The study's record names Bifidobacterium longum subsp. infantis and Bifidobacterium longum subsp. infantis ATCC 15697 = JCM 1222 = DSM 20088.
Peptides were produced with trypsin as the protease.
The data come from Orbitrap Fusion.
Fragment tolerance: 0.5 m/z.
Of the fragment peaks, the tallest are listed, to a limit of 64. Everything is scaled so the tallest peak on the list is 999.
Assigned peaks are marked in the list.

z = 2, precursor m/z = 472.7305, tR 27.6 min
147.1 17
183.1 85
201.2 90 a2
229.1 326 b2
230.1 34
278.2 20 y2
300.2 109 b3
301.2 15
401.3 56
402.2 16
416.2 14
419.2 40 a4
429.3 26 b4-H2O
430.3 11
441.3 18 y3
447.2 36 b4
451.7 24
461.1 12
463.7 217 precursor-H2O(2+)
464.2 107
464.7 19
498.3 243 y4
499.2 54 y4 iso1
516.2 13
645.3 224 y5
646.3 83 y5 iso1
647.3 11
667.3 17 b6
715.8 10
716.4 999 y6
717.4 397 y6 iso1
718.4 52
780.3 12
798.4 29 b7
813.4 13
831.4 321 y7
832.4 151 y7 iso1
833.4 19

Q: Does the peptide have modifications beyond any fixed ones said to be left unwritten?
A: No modifications to list.

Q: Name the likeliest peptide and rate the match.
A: {"IDAFGYMK": "99%"}

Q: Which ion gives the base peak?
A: The signal at m/z 716.4 is annotated y6: the last 6 residues (AFGYMK), charge 1+.

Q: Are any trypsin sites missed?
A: Zero.